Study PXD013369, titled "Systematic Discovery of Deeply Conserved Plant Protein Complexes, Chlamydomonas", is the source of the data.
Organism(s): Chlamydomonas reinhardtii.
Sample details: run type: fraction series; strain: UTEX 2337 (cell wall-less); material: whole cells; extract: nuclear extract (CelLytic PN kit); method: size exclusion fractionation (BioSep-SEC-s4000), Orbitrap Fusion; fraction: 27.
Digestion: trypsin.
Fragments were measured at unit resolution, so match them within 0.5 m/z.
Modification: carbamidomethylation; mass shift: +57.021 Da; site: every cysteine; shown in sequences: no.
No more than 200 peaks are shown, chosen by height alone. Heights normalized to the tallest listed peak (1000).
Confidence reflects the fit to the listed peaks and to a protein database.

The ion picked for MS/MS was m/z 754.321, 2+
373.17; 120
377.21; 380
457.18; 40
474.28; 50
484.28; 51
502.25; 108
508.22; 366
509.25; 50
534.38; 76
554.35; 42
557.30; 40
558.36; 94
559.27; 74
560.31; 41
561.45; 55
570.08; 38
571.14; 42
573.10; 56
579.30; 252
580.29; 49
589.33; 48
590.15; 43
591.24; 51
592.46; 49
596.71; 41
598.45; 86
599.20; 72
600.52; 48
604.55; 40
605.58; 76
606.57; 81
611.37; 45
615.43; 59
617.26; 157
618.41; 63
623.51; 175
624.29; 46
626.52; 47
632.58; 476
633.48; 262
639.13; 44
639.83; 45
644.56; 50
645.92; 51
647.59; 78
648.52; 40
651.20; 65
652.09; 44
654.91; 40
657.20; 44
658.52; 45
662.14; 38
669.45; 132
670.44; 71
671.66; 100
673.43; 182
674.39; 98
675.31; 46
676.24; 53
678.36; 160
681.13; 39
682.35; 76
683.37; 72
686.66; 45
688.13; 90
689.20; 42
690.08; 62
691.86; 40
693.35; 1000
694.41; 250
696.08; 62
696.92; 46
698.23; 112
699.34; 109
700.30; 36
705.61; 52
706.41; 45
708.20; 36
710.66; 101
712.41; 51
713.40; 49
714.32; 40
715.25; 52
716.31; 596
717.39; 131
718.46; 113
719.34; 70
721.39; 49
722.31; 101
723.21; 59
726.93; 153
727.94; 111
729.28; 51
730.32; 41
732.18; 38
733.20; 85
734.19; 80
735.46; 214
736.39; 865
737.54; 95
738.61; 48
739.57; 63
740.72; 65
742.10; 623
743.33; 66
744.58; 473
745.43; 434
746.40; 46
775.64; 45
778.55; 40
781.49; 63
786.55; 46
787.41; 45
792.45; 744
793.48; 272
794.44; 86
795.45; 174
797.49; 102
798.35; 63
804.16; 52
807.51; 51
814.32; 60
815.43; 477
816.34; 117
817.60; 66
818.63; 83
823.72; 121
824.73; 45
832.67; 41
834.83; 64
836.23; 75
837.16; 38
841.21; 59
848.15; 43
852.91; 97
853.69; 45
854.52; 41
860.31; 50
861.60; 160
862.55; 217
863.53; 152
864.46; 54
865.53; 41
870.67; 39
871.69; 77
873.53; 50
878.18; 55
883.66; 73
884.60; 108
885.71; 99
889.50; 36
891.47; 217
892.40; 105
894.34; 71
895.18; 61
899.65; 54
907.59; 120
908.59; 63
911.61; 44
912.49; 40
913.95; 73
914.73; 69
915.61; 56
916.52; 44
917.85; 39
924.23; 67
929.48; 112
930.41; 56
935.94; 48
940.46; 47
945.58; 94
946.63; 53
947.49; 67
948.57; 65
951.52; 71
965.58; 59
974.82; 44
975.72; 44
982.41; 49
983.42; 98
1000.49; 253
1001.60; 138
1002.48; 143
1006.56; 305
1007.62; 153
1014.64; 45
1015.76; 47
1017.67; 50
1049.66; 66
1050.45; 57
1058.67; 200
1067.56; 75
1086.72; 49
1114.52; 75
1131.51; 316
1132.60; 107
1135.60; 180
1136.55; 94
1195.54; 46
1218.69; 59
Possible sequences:
1. DEQEDVVNAMSDR - 99%
Chemical formula: C58H94N18O27S; Calculated monoisotopic mass: 1506.6257 Da; Explained intensity: 37%; From protein: HTH La-type RNA-binding domain-containing protein (CHLRE_10g441200v5, A0A2K3DAI3); Residues: 646-658; Protein's organism: Chlamydomonas reinhardtii; Residues whose order the peaks leave open: D1-E2, S11-R13
Annotation: {"373.17": "b3", "377.21": "y3", "474.28": "a4", "502.25": "b4", "508.22": "y4", "509.25": "y4 isotope", "579.30": "y5", "580.29": "y5 isotope", "617.26": "b5", "618.41": "b5 isotope", "632.58": "y11 2+", "693.35": "y6", "694.41": "y6 isotope", "698.23": "b6-H2O", "716.31": "b6", "717.39": "b6 isotope", "792.45": "y7", "793.48": "y7 isotope", "815.43": "b7", "816.34": "b7 isotope", "891.47": "y8", "892.40": "y8 isotope", "929.48": "b8", "930.41": "b8 isotope", "983.42": "b9-NH3", "1000.49": "b9", "1001.60": "b9 isotope", "1006.56": "y9", "1007.62": "y9 isotope", "1114.52": "b10-NH3", "1131.51": "b10", "1132.60": "b10 isotope", "1135.60": "y10", "1136.55": "y10 isotope"}